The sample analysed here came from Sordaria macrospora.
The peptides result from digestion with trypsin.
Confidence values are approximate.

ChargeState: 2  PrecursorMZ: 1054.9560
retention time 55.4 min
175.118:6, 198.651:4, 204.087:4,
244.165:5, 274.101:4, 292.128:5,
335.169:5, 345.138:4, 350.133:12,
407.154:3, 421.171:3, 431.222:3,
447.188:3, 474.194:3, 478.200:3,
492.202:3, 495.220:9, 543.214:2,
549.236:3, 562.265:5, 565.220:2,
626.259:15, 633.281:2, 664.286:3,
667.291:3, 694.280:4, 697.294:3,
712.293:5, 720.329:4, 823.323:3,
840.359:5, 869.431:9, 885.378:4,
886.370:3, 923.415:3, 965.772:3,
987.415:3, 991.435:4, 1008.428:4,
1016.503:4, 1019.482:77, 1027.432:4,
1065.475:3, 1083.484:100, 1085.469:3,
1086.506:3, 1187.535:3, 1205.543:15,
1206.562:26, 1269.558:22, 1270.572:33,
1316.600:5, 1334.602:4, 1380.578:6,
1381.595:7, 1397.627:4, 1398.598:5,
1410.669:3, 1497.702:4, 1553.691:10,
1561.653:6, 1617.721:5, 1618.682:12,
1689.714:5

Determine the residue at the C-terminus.
K = lysine.

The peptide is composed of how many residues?
20 residues.

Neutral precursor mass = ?
2107.897 Da [(m/z − 1.00728) × 2].

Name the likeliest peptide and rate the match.
FSDAAGYQWPTTSAMGSGM(+15.99)K
Posterior probability: 90%
Also possible: FSDAAGYQWPTTSAM(+15.99)GSGMK (confidence 5%)
The doubt is over which residue is modified.

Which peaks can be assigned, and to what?
y5 (495.220), y6 (626.259), y7 (697.294), y9 (885.378), y11 (1083.484), y12 (1269.558), y13 (1397.627), y15 (1617.721), b3 (350.133), b4 (421.171), b5 (492.202), b6 (549.236), b7 (712.293), b8 (840.359), y5-CH4SO (431.222), y5-NH3 (478.200), y6-CH4SO (562.265), y8-CH4SO (720.329), y11-CH4SO (1019.482), y11-H2O (1065.475), y13-NH3 (1380.578), b5-H2O (474.194), b7-H2O (694.280), b8-NH3 (823.323), b9-H2O (1008.428), int. SDA (274.101), int. YQ (292.128), int. SDAA (345.138), y12 isotope (1270.572)

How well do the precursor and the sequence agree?
Compared with the calculated m/z (1054.9562), the error amounts to -0.2 ppm.